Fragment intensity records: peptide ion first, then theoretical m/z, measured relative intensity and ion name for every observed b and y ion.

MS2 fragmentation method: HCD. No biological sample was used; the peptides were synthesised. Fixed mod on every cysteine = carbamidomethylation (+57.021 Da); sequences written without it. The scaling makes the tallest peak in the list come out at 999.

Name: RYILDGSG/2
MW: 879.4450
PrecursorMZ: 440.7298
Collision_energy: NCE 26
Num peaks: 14
163.071 250 y2
220.093 70 y3
273.674 40 b4++
320.172 50 b2
331.187 110 b5++
335.120 20 y4
359.698 50 b6++
403.214 50 b7++
433.256 440 b3
448.204 30 y5
546.340 490 b4
661.367 539 b5
718.388 999 b6
805.420 100 b7

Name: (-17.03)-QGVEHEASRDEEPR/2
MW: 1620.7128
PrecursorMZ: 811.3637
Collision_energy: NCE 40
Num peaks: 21
175.119 240 y1
268.129 20 b3
272.172 999 y2
401.214 50 y3
480.231 30 y8++
530.257 190 y4
534.231 240 b5
544.752 10 y9++
546.739 20 b10++
611.260 20 b11++
613.281 80 y10++
645.284 60 y5
663.273 190 b6
675.781 20 b12++
734.310 70 b7
821.342 10 b8
959.454 20 y8
977.444 30 b9
1092.470 120 b10
1221.513 80 b11
1350.556 130 b12

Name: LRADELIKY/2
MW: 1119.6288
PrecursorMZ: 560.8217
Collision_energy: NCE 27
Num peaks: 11
182.081 40 y1
293.153 30 b5++
310.176 290 y2
423.260 30 y3
456.257 50 b4
470.285 10 b8++
585.299 90 b5
665.387 20 y5
698.383 360 b6
811.467 999 b7
939.562 60 b8

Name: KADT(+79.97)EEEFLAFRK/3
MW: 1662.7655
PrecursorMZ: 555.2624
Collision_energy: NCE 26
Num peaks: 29
147.113 40 y1
200.139 20 b2
225.645 10 y3++
261.163 120 y4++
303.214 20 y2
315.166 50 b3
317.705 210 y5++
377.636 10 b6++
391.240 260 y6++
442.158 10 b7++
450.282 270 y3
455.761 80 y7++
496.180 20 b4
515.692 20 b8++
520.282 40 y8++
521.319 999 y4
584.803 90 y9++
625.223 30 b5
634.404 490 y5
675.310 20 y10++
732.824 70 y11++
754.266 190 b6
759.337 70 b12++
768.343 220 y12++
781.472 200 y6
883.308 579 b7
910.515 40 y7
1030.376 470 b8
1143.461 50 b9

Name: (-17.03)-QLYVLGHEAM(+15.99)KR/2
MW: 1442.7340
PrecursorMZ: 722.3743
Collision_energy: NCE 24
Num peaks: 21
175.119 370 y1
303.214 70 y2
388.187 360 b3
394.198 130 y6++
422.708 250 y7++
450.249 50 y3
479.250 410 y8++
487.255 769 b4
521.286 250 y4
528.785 250 y9++
600.339 190 b5
610.316 180 y10++
650.329 340 y5
657.361 70 b6
787.388 330 y6
794.420 180 b7
844.409 999 y7
923.462 170 b8
957.493 420 y8
1141.535 50 b10
1269.630 240 b11

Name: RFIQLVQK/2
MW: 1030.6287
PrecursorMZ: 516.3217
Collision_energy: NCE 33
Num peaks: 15
147.113 370 y1
244.166 20 y4++
273.163 200 b4++
275.171 200 y2
304.177 30 b2
329.705 50 b5++
374.240 80 y3
379.240 30 b6++
417.261 120 b3
487.324 30 y4
545.319 579 b4
658.404 999 b5
757.472 879 b6
875.535 20 y7
885.531 310 b7

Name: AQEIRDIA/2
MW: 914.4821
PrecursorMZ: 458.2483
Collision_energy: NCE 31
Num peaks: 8
200.103 270 b2
329.146 70 b3
413.725 190 b7++
474.267 120 y4
587.351 390 y5
713.358 200 b6
716.394 999 y6
844.452 40 y7